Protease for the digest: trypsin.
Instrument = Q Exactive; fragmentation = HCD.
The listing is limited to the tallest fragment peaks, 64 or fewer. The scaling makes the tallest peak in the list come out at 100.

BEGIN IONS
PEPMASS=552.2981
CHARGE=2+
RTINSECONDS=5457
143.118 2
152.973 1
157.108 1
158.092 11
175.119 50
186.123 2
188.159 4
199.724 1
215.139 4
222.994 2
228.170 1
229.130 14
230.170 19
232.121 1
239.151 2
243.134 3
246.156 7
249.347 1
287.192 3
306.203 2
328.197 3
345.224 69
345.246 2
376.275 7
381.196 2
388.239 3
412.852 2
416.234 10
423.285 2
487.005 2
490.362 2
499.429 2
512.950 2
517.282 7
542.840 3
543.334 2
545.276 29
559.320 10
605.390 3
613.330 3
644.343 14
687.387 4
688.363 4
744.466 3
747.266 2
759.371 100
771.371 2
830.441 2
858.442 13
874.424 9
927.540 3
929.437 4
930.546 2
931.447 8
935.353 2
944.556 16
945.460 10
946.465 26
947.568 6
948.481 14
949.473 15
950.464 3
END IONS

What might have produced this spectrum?
[TMT6plex]-GEEVDVAR
Confidence: 99%

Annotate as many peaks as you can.
175.12 = y1; 246.16 = y2; 345.22 = y3; 559.32 = y5; 688.36 = y6; 287.19 = b1; 416.23 = b2; 545.28 = b3; 644.34 = b4; 759.37 = b5; 858.44 = b6; 157.11 = y1-H2O; 158.09 = y1-NH3; 229.13 = y2-NH3; 328.20 = y3-NH3; 388.24 = a2; 517.28 = a3; 830.44 = a6; 230.17 = tag ion

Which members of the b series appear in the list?
b1, b2, b3, b4, b5 and b6.

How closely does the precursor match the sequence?
The deviation from the calculated m/z of 552.2983 is -0.4 ppm.

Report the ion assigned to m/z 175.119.
The m/z 175.119 peak is y1, meaning the last residue (R), charge 1+.